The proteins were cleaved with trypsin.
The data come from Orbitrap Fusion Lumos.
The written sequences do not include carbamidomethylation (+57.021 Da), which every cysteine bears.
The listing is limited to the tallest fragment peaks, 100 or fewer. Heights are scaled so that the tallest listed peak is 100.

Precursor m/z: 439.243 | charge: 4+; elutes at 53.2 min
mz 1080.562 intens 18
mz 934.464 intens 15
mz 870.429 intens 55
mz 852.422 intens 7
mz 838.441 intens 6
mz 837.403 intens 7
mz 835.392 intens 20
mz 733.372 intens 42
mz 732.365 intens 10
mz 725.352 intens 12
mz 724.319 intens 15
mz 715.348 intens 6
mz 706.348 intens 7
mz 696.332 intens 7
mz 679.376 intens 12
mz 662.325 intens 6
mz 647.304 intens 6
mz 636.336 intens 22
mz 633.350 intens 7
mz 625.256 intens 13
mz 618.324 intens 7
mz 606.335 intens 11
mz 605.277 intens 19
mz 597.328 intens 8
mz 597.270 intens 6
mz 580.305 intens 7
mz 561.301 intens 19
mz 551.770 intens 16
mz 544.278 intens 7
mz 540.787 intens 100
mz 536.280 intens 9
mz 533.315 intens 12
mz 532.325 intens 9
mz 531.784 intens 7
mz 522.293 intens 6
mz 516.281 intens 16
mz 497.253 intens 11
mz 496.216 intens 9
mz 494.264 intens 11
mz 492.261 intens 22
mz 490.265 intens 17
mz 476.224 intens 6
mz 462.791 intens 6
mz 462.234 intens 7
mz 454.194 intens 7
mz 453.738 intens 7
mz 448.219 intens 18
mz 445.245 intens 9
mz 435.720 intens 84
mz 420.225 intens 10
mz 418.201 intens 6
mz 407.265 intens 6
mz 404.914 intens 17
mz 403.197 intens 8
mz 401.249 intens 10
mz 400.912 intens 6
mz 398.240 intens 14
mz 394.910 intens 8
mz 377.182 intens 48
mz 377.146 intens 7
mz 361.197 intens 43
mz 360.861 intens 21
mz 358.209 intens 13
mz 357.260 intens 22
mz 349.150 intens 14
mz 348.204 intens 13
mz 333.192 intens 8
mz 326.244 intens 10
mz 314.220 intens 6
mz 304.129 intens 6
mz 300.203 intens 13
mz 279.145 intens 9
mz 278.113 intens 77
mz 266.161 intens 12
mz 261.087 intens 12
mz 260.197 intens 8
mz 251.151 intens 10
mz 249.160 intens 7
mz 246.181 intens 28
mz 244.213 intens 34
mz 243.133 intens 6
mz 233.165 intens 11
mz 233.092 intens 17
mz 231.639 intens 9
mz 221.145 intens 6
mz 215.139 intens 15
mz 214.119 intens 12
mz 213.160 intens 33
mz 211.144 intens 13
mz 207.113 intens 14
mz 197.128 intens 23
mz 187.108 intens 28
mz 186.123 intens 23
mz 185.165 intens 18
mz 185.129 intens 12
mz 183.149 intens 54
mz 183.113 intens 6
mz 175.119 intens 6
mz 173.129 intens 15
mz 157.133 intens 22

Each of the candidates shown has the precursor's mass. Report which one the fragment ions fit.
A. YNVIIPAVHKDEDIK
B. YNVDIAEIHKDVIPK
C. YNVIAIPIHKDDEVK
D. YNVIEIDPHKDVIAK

YNVIAIPIHKDDEVK, listed as C. Count the b and y ions that match: 5 for A, 2 for B, 14 for C and 3 for D.

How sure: 99%
Fragment ions: y2 at 246.181, b2-17 at 261.087, b2 at 278.113, PIH internal at 348.204, y9^3+ at 360.861, b3 at 377.182, NVIA internal at 398.240, y7^2+ at 435.720, b4 at 490.265, y8^2+ at 492.261, HKDD internal at 496.216, y9-18^2+ at 531.784, y9^2+ at 540.787, b5-17 at 544.278, b5 at 561.301, y10^2+ at 597.328, y5 at 605.277, PIHKDD internal at 706.348, y6 at 733.372, y7-18 at 852.422, y7 at 870.429, y9 at 1080.562